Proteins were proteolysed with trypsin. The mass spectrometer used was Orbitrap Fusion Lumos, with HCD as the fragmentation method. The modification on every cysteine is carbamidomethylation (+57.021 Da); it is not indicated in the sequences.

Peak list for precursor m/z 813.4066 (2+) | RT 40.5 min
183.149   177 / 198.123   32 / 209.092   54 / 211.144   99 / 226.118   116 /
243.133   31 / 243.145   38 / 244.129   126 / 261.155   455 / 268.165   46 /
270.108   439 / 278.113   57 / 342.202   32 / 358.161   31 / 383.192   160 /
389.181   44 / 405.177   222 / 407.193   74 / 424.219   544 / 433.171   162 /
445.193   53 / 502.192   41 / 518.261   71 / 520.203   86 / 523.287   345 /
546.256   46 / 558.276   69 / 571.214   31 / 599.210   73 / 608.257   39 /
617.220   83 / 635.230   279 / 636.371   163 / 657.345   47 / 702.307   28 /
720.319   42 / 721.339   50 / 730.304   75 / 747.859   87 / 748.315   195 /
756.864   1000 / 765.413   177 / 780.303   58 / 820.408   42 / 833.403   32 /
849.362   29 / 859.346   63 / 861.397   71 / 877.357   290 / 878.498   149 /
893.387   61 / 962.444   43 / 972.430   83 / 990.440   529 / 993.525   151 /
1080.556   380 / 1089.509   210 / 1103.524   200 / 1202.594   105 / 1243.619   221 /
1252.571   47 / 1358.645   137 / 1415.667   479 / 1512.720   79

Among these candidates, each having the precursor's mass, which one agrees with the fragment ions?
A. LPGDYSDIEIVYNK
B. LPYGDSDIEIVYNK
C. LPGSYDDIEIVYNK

A, sequence LPGDYSDIEIVYNK. b and y ions that find a matching peak: 22 for A, 18 for B and 19 for C.

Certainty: 99%
Marked peaks:
183.15,a2
211.14,b2
243.13,int(IE)
243.15,y2-18
244.13,y2-17
261.16,y2
268.17,b3
270.11,int(PGD)
278.11,int(YN)
342.20,int(EIV)
358.16,int(DIE)
383.19,b4
407.19,y3-17
424.22,y3
433.17,int(PGDY)
445.19,int(SDIE)
518.26,a5
520.20,int(PGDYS)
523.29,y4
546.26,b5
635.23,int(PGDYSD)
636.37,y5
720.32,a7
730.30,b7-18
747.86,y13-18^2
748.32,b7
756.86,y13^2
765.41,y6
833.40,a8
861.40,b8
878.50,y7
962.44,a9
972.43,b9-18
990.44,b9
993.53,y8
1080.56,y9
1103.52,b10
1202.59,b11
1243.62,y10
1358.65,y11
1415.67,y12
1512.72,y13